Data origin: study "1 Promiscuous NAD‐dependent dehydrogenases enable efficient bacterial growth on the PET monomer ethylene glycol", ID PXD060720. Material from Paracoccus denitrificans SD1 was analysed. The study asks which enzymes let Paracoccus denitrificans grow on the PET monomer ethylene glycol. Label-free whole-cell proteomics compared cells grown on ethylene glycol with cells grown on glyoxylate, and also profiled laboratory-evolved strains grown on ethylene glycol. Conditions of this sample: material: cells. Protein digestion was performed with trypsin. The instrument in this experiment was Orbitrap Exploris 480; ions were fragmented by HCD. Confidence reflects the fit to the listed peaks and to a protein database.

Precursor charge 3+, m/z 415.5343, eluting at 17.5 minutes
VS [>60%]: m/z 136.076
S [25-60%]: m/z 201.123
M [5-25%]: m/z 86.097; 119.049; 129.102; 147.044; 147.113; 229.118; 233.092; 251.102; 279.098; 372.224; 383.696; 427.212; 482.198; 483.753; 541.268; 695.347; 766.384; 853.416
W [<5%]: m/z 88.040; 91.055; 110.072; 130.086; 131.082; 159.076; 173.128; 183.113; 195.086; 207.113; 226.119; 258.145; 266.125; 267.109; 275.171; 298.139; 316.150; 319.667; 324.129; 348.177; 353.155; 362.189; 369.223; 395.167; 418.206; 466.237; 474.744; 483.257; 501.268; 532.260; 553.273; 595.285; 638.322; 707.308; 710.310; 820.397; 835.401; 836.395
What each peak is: 147.113 -> y1; 275.171 -> y2; 372.224 -> y3; 501.268 -> y4; 638.322 -> y5; 319.667 -> y5^2+; 695.347 -> y6; 348.177 -> y6^2+; 766.384 -> y7; 383.696 -> y7^2+; 853.416 -> y8; 427.212 -> y8^2+; 483.753 -> y9^2+; 541.268 -> y10^2+; 279.098 -> b2; 129.102 -> y1-H2O; 130.086 -> y1-NH3; 258.145 -> y2-NH3; 483.257 -> y4-H2O; 835.401 -> y8-H2O; 836.395 -> y8-NH3; 418.206 -> y8-H2O^2+; 474.744 -> y9-H2O^2+; 532.260 -> y10-H2O^2+; 251.102 -> a2; 131.082 -> SA-CO internal; 159.076 -> SA internal; 173.128 -> LS-CO internal; 183.113 -> LS-H2O internal; 195.086 -> GH internal; 201.123 -> LS internal; 226.119 -> PQ internal; 229.118 -> DL internal; 266.125 -> AGH internal; 267.109 -> HE internal; 298.139 -> DLS-H2O internal; 316.150 -> DLS internal; 324.129 -> GHE internal; 353.155 -> SAGH internal; 395.167 -> AGHE internal; 86.097 -> L/I immonium; 88.040 -> D immonium; 110.072 -> H immonium; 136.076 -> Y immonium
Peptide candidates:
* YDLSAGHEPQK (99%)
Mods: none | Calculated monoisotopic mass: 1243.5833 Da | Matched intensity: 87% | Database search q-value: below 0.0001 | Organism: Paracoccus denitrificans | Measured neutral mass: 1243.581 Da | Order taken from the database: none